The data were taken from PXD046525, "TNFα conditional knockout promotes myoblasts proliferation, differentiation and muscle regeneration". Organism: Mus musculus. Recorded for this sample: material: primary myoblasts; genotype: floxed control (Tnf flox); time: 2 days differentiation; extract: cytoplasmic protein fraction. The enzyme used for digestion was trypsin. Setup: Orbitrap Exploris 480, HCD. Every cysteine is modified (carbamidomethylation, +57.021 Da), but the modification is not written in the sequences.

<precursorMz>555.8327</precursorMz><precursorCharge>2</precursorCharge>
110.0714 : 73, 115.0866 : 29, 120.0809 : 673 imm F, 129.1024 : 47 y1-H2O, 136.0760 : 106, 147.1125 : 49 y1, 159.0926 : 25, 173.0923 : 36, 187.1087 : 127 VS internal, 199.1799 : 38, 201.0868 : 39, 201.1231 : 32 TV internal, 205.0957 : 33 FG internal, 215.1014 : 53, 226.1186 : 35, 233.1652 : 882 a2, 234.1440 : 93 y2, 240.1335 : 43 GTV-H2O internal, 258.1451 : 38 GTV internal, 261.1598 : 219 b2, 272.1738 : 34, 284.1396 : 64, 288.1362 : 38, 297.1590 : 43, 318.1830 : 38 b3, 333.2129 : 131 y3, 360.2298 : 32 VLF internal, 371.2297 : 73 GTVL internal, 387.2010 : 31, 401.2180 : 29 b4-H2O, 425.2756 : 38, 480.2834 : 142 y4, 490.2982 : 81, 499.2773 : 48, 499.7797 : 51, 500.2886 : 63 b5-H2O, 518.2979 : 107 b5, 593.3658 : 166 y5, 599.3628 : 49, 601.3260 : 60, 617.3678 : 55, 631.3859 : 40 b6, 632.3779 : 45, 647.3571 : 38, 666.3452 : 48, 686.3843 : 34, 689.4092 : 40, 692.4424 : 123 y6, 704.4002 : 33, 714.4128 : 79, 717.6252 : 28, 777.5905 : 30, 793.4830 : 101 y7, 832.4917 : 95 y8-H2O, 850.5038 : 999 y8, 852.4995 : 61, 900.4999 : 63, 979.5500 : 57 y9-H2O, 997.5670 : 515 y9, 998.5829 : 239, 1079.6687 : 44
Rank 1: IFGTVLFVSK, probability 99%
Modified residues: none; Molecular formula: C55H87N11O13; Mass error: +2.1 ppm; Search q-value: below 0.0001; Protein: Oncostatin-M-specific receptor subunit beta (Osmr, O70458); Protein positions: 223-232; Order not shown by the fragments: none